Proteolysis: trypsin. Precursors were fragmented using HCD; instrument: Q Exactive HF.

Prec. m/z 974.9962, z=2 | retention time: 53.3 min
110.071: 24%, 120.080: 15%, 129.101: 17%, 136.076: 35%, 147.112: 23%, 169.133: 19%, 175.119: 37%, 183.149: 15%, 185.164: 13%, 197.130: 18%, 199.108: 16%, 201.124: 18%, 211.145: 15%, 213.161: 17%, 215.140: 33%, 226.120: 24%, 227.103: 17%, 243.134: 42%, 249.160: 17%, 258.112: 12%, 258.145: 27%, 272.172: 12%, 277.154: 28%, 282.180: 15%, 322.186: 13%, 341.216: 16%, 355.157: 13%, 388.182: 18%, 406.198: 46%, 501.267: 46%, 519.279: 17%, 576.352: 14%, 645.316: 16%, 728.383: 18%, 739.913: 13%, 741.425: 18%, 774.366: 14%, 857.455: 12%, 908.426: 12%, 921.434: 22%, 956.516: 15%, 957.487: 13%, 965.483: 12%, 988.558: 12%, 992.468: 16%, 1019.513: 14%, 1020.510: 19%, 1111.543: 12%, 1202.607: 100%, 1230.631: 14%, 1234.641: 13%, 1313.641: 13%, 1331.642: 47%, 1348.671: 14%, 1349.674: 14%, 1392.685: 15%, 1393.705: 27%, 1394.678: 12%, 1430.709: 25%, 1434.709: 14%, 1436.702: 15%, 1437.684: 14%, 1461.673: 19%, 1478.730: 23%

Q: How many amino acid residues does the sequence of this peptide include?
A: 17 residues.

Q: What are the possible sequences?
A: EIYLVEPLAFEGSPEQK, 99%

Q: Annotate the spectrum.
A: 120.080 [immonium F], 129.101 [y1-18], 136.076 [immonium Y], 147.112 [y1], 183.149 [internal-PL-28], 185.164 [internal-LV-28], 199.108 [internal-EP-28], 211.145 [internal-PL], 213.161 [internal-LV], 215.140 [a2], 227.103 [internal-EP], 243.134 [b2], 249.160 [internal-IY-28], 258.145 [y2-17], 277.154 [internal-IY], 282.180 [internal-PLA], 388.182 [b3-18], 406.198 [b3], 501.267 [y4], 519.279 [b4], 645.316 [y6], 774.366 [y7], 921.434 [y8], 992.468 [y9], 1202.607 [y11], 1313.641 [y12-18], 1331.642 [y12], 1430.709 [y13]

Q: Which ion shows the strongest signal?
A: The signal at m/z 1202.607 is annotated y11: the last 11 residues (PLAFEGSPEQK), charge 1+.

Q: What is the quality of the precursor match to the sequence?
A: We calculate m/z 974.9988, so the error is -2.6 ppm.